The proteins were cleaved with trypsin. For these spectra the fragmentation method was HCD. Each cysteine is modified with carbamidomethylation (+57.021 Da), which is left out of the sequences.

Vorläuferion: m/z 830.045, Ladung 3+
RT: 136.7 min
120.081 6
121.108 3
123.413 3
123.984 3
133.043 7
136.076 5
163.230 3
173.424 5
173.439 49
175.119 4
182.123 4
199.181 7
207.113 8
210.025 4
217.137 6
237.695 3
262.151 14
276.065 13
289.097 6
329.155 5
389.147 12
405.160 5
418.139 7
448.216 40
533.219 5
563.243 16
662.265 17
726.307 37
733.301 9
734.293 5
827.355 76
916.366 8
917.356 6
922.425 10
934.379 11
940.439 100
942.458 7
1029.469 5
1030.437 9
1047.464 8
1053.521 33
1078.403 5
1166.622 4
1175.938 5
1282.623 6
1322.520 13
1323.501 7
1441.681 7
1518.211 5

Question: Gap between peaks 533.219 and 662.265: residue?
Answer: Delta = 129.046; match: glutamate (E) (residue mass 129.043).

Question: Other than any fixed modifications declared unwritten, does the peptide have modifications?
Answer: None.

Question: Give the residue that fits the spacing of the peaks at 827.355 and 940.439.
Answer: The gap equals 113.084 and corresponds to leucine or isoleucine (L/I), which has a residue mass of 113.084.

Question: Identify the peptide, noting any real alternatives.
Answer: MICQEANSLCDLILTYDGESR
Est. probability: 0.99
Also possible: -

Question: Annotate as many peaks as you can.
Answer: y8 940.44, y7 827.36, y4 448.22, y6 726.31, y9 1053.52, b5 662.27, y5 563.24, y2 262.15, b11 1322.52, internal CD 276.07, internal LCD 389.15, b8 934.38, y8-H2O 922.43, b6 733.30, b9-NH3 1030.44, b9 1047.46, b8-H2O 916.37, imm(C(cam)) 133.04, internal CQE 418.14, internal CQ 289.10, b8-NH3 917.36, a2 217.14, b4 533.22, b3 405.16, imm(Y) 136.08, y1 175.12